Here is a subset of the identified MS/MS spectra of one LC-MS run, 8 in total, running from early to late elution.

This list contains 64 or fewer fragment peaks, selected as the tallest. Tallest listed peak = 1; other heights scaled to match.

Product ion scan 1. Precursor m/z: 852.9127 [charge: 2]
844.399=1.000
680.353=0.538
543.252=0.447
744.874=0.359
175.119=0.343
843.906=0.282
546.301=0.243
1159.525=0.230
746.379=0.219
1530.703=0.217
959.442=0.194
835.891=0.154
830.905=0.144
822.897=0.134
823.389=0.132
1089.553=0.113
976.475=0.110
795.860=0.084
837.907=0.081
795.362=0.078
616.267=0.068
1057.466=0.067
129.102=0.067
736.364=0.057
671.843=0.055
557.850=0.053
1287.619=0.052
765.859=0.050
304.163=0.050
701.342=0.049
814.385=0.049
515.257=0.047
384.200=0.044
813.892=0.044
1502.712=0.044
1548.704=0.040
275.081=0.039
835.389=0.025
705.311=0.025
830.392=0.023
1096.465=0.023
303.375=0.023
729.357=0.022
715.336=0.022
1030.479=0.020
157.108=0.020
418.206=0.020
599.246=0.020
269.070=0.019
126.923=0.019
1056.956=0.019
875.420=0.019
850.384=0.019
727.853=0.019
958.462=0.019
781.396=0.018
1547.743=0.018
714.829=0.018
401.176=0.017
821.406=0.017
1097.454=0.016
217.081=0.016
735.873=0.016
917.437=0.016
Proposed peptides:
- SEENRITEAEKNER, probability 0.99
Matched intensity: 69%
Bonds covered: 11 of 13
Neutral mass: 1703.811 Da
Identified fragments: 175.119 is y1; 304.163 is y2; 418.206 is y3; 546.301 is y4; 746.379 is y6; 875.420 is y7; 976.475 is y8; 1089.553 is y9; 680.353 is y11^2; 744.874 is y12^2; 217.081 is b2; 616.267 is b5; 729.357 is b6; 830.392 is b7; 959.442 is b8; 1030.479 is b9; 1159.525 is b10; 1287.619 is b11; 701.342 is b12^2; 1530.703 is b13; 765.859 is b13^2; 157.108 is y1-H2O; 401.176 is y3-NH3; 958.462 is y8-H2O; 671.843 is y11-NH3^2; 735.873 is y12-H2O^2; 736.364 is y12-NH3^2; 599.246 is b5-NH3; 1502.712 is a13; 843.906 is parent-H2O^2; 844.399 is parent-NH3^2

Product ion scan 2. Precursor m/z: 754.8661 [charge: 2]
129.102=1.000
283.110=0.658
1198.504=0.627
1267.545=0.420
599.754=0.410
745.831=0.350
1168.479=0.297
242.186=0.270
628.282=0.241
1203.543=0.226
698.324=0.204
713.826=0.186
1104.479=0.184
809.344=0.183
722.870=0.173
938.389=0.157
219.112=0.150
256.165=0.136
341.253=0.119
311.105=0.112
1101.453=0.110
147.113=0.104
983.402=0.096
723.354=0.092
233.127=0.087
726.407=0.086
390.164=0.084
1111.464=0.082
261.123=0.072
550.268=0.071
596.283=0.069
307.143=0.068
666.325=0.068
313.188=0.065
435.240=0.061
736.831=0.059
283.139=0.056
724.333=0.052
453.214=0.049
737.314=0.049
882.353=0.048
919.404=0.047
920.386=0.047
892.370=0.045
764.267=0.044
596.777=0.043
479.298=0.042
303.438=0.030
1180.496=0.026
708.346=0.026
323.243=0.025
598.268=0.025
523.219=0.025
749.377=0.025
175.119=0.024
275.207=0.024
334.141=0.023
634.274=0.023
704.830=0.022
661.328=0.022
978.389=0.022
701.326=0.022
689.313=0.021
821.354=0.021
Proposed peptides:
- IKVGGATETEM(ox)NDK, probability 0.99
Matched intensity: 41%
Bonds covered: 8 of 13
Neutral mass: 1507.718 Da
Identified fragments: 147.113 is y1; 523.219 is y4; 882.353 is y7; 983.402 is y8; 1111.464 is y10; 1168.479 is y11; 1267.545 is y12; 634.274 is y12^2; 698.324 is y13^2; 242.186 is b2; 341.253 is b3; 129.102 is y1-H2O; 919.404 is y8-CH4SO; 1104.479 is y11-CH4SO; 1203.543 is y12-CH4SO; 666.325 is y13-CH4SO^2; 689.313 is y13-H2O^2; 323.243 is b3-H2O; 722.870 is parent-CH4SO^2
Probably mixed in: M(ox)YPYEGSDDKC(cam)K/2 at m/z 754.81, with 307.143 is y2; 311.105 is b2; 435.240 is y3; 550.268 is y4; 809.344 is y7; 938.389 is y8; 1101.453 is y9; 1198.504 is y10

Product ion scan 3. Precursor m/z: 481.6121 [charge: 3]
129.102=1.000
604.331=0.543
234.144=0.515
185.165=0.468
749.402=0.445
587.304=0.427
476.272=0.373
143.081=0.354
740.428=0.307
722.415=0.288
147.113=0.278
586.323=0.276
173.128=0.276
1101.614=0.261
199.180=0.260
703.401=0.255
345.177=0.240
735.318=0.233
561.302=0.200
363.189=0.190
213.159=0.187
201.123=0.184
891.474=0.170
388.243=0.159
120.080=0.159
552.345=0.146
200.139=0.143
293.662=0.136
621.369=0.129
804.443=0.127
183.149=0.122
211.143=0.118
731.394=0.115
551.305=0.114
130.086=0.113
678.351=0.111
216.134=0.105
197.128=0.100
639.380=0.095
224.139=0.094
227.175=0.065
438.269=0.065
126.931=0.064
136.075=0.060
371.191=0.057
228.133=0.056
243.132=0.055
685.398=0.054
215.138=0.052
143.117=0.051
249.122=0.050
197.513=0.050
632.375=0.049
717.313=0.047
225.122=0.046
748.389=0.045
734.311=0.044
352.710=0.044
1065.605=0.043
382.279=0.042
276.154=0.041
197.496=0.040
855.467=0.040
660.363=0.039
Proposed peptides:
- AAAKPLSTVQLESK, probability 0.99
Matched intensity: 69%
Bonds covered: 10 of 13
Neutral mass: 1441.814 Da
Identified fragments: 147.113 is y1; 234.144 is y2; 363.189 is y3; 476.272 is y4; 604.331 is y5; 703.401 is y6; 804.443 is y7; 891.474 is y8; 1101.614 is y10; 551.305 is y10^2; 143.081 is b2; 552.345 is b6; 639.380 is b7; 740.428 is b8; 129.102 is y1-H2O; 130.086 is y1-NH3; 216.134 is y2-H2O; 345.177 is y3-H2O; 586.323 is y5-H2O; 587.304 is y5-NH3; 293.662 is y5-H2O^2; 685.398 is y6-H2O; 621.369 is b7-H2O; 722.415 is b8-H2O; 173.128 is int. LS-CO; 183.149 is int. PL-CO; 200.139 is int. AK; 201.123 is int. LS; 211.143 is int. PL; 215.138 is int. LE-CO; 225.122 is int. LE-H2O; 228.133 is int. VQ; 243.132 is int. LE; 371.191 is int. QLE

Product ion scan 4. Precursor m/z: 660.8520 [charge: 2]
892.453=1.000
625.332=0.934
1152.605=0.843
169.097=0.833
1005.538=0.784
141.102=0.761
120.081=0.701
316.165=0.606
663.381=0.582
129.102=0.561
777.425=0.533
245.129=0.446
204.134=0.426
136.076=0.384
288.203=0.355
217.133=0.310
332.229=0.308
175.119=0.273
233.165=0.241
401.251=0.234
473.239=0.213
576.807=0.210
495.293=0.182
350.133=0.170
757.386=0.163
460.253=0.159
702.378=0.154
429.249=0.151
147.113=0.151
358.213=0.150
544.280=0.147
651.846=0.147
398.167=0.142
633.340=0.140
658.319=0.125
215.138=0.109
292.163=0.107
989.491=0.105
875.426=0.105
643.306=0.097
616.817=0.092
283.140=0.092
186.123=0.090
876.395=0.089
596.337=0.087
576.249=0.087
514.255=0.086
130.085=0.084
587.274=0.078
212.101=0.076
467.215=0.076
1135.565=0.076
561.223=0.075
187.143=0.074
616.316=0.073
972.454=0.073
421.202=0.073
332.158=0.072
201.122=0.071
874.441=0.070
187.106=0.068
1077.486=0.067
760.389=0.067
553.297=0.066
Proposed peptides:
- APFIDNPAYKGK, probability 0.99
Matched intensity: 80%
Bonds covered: 10 of 11
Neutral mass: 1319.689 Da
Identified fragments: 147.113 is y1; 204.134 is y2; 332.229 is y3; 495.293 is y4; 663.381 is y6; 777.425 is y7; 892.453 is y8; 1005.538 is y9; 1152.605 is y10; 576.807 is y10^2; 625.332 is y11^2; 169.097 is b2; 316.165 is b3; 429.249 is b4; 544.280 is b5; 658.319 is b6; 129.102 is y1-H2O; 130.085 is y1-NH3; 186.123 is y2-H2O; 187.106 is y2-NH3; 874.441 is y8-H2O; 875.426 is y8-NH3; 616.817 is y11-NH3^2; 972.454 is b9-NH3; 141.102 is a2; 651.846 is parent-H2O^2; 212.101 is int. NP; 217.133 is int. PF-CO; 245.129 is int. PF; 283.140 is int. NPA; 292.163 is int. YK; 332.158 is int. PAY; 358.213 is int. PFI; 398.167 is int. DNPA; 460.253 is int. PAYK; 473.239 is int. PFID; 120.081 is imm F; 136.076 is imm Y

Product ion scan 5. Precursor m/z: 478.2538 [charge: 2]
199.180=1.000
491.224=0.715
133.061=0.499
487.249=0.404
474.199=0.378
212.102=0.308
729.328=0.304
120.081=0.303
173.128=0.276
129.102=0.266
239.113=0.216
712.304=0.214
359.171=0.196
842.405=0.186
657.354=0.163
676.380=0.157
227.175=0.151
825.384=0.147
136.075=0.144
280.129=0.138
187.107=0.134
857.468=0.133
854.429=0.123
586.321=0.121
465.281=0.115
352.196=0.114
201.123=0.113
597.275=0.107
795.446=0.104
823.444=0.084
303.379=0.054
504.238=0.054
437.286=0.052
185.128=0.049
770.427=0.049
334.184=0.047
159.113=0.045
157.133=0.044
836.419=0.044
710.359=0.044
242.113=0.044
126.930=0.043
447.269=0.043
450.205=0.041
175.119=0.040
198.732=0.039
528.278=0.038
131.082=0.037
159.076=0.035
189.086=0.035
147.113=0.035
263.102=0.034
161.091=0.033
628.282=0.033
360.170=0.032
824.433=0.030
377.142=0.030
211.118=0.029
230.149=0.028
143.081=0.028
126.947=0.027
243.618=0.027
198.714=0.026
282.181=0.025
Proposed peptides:
- LLTHC(cam)SPK, probability 0.95
Matched intensity: 44%
Bonds covered: 5 of 7
Neutral mass: 954.493 Da
Identified fragments: 147.113 is y1; 491.224 is y4; 628.282 is y5; 729.328 is y6; 842.405 is y7; 227.175 is b2; 465.281 is b4; 129.102 is y1-H2O; 474.199 is y4-NH3; 712.304 is y6-NH3; 825.384 is y7-NH3; 447.269 is b4-H2O; 199.180 is a2; 437.286 is a4; 334.184 is int. LTH-H2O; 352.196 is int. LTH

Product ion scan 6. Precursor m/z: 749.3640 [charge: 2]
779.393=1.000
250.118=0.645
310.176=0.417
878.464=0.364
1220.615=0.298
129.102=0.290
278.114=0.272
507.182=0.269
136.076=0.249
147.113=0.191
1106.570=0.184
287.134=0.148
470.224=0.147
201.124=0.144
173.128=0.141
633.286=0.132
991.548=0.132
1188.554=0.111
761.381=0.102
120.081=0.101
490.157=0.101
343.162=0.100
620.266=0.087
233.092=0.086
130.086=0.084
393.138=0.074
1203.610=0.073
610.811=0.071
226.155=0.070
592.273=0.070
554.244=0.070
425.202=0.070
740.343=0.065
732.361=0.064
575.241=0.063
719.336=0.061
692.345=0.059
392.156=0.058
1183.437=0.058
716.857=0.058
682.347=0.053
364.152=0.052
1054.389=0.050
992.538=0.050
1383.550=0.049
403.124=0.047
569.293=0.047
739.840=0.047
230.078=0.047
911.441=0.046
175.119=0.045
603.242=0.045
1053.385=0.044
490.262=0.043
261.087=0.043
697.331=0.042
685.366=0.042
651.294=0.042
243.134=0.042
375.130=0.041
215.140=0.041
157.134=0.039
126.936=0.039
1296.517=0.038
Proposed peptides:
- NYNDIVPKEDYK, probability 0.99
Matched intensity: 76%
Bonds covered: 11 of 11
Neutral mass: 1496.713 Da
Identified fragments: 147.113 is y1; 310.176 is y2; 425.202 is y3; 554.244 is y4; 682.347 is y5; 779.393 is y6; 878.464 is y7; 991.548 is y8; 1106.570 is y9; 1220.615 is y10; 610.811 is y10^2; 692.345 is y11^2; 278.114 is b2; 392.156 is b3; 507.182 is b4; 620.266 is b5; 719.336 is b6; 1188.554 is b10; 129.102 is y1-H2O; 130.086 is y1-NH3; 761.381 is y6-H2O; 261.087 is b2-NH3; 375.130 is b3-NH3; 490.157 is b4-NH3; 603.242 is b5-NH3; 250.118 is a2; 592.273 is a5; 226.155 is int. PK; 230.078 is int. ND; 343.162 is int. NDI; 393.138 is int. YND; 470.224 is int. PKED; 633.286 is int. PKEDY; 136.076 is imm Y

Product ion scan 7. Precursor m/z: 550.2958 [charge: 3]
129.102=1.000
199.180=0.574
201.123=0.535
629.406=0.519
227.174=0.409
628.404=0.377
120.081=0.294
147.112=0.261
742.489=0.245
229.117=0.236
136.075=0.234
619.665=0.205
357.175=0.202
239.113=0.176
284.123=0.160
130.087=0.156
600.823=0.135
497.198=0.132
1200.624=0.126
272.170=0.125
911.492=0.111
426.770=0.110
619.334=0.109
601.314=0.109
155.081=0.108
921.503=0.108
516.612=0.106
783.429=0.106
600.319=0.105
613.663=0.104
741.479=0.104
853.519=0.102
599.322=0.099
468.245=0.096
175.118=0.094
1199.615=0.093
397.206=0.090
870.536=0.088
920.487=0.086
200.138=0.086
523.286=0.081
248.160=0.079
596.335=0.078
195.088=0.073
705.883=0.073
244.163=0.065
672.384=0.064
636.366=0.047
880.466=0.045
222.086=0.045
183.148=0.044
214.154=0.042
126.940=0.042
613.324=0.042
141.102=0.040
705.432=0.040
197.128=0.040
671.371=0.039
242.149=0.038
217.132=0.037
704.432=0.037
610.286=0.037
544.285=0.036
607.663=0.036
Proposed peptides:
- THEEIKGAFLTFQK, probability 0.99
Matched intensity: 28%
Bonds covered: 9 of 13
Neutral mass: 1647.866 Da
Identified fragments: 147.112 is y1; 523.286 is y4; 636.366 is y5; 783.429 is y6; 911.492 is y8; 705.883 is y12^2; 516.612 is y13^3; 239.113 is b2; 497.198 is b4; 610.286 is b5; 129.102 is y1-H2O; 130.087 is y1-NH3; 544.285 is parent-H2O^3; 120.081 is imm F

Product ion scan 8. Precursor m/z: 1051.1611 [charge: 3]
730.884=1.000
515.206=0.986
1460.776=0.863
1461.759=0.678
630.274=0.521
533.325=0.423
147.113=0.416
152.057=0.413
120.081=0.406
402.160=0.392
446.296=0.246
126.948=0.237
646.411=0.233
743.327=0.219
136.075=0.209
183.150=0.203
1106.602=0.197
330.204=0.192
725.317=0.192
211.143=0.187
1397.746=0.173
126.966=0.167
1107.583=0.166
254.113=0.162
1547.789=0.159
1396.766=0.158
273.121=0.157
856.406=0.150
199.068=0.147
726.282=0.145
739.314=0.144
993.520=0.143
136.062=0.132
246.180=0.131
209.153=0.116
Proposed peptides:
- (ac)-ATGNELDLAEEM(ox)ANSSPEQAM(ox)ELLSSIVK, probability 0.90
Matched intensity: 60%
Bonds covered: 11 of 28
Neutral mass: 3150.461 Da
Identified fragments: 147.113 is y1; 246.180 is y2; 446.296 is y4; 533.325 is y5; 646.411 is y6; 1106.602 is y10; 1460.776 is y13; 730.884 is y13^2; 1547.789 is y14; 515.206 is b5; 743.327 is b7; 856.406 is b8; 1396.766 is y13-CH4SO; 254.113 is b3-H2O; 725.317 is b7-H2O; 726.282 is b7-NH3; 273.121 is int. TGN; 402.160 is int. TGNE

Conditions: Digestion of the proteins employed trypsin. Fragmented by HCD.